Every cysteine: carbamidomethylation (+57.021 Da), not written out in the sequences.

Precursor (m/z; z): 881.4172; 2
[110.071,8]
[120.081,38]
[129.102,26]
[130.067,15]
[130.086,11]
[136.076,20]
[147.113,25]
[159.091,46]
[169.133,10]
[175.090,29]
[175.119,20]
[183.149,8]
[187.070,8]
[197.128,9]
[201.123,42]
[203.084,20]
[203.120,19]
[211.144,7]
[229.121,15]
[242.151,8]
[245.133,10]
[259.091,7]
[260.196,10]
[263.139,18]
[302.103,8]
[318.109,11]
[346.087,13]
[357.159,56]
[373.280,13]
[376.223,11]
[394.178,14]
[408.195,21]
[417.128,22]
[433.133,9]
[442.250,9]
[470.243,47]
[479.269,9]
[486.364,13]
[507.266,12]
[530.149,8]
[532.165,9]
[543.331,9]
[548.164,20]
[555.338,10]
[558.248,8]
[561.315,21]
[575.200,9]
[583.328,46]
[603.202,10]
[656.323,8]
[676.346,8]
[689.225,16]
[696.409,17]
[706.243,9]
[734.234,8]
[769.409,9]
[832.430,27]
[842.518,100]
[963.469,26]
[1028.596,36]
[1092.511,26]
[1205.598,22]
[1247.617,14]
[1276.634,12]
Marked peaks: 147.11 y1; 260.20 y2; 373.28 y3; 486.36 y4; 842.52 y7; 1028.60 y8; 203.08 b2; 318.11 b3; 433.13 b4; 548.16 b5; 734.23 b6; 129.10 y1-18; 130.09 y1-17; 530.15 b5-18; 175.09 a2; 706.24 a6; 346.09 int(DDD); 357.16 int(PMQ); 470.24 int(PMQI); 532.17 int(DDDW); 583.33 int(PMQIL); 696.41 int(PMQILI); 159.09 imm. W
Sequence: MADDDWWPMQILIK
Confidence: 0.99
PTMs: none
Formula: C81H120N18O22S2
Error: -3.8 ppm
Intensity explained: 49%
Bond coverage: 10 of 13
Organism: Mus musculus
Probable second peptide in the scan: DLEEALEMGVDWSLR (2+, m/z 881.92): 175.12 y1; 561.32 y4; 832.43 y7; 963.47 y8; 1092.51 y9; 1205.60 y10; 1276.63 y11

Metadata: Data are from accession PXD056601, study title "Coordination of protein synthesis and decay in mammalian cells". The sample comes from Mus musculus. Proteins were digested with trypsin. Peptides were fragmented with HCD and the spectra were recorded on Orbitrap Exploris 480.